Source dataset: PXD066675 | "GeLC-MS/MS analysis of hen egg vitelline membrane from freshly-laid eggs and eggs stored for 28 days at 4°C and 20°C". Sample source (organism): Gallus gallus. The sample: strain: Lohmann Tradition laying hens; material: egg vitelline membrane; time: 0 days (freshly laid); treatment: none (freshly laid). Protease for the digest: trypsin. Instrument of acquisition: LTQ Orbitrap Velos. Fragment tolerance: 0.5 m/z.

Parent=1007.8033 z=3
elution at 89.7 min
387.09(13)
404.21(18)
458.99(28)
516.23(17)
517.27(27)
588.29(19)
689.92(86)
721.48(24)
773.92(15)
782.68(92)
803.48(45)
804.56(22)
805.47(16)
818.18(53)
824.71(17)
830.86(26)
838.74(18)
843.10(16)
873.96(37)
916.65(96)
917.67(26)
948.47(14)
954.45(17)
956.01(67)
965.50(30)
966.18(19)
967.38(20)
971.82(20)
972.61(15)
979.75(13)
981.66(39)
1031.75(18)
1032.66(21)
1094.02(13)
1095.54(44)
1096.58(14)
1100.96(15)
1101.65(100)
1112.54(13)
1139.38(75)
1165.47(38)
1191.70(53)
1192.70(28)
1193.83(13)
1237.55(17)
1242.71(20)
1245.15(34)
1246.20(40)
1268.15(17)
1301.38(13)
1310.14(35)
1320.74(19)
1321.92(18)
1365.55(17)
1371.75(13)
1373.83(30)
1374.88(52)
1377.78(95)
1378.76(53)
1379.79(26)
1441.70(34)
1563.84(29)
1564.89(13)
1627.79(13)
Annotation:
- y7, 803.48
- y8 +L, 916.65
- y8²⁺, 458.99
- y9 +D, 1031.75
- y10 +C(cam), 1191.70
- y11 +E, 1320.74
- y12 +G, 1377.78
- y13 +W, 1563.84
- y13²⁺, 782.68
- y14²⁺ +A, 818.18
- y19²⁺, 1165.47
- y20²⁺ +C(cam), 1245.15
- y20³⁺, 830.86
- y24³⁺, 965.50
- b9, 1112.54
- b8-NH3, 967.38
- b9-NH3, 1095.54
- b13-NH3, 1627.79
- b4 or y3, 404.21
- y18²⁺ or b18-H2O²⁺, 1100.96
- y23²⁺ or b23²⁺, 1373.83
- y7+i, 804.56
- y8+i, 917.67
- b9-NH3+i, 1096.58
- y10+i, 1192.70
- y11+i, 1321.92
- y12+i, 1378.76
- y13+i, 1564.89
Likeliest peptide: QFGAEC(cam)KYQFQAWGEC(cam)DLNTALKTR, 99%
Mods: carbamidomethylation on C6 and carbamidomethylation on C16
Elemental formula: C132H197N37O41S2
Calculated mass: 3020.3909 Da
Precursor mass error: -0.9 ppm
Share of listed intensity explained: 49%
Backbone bonds with an ion: 12 of 24
Species: Gallus gallus
Neutral mass: 3020.388 Da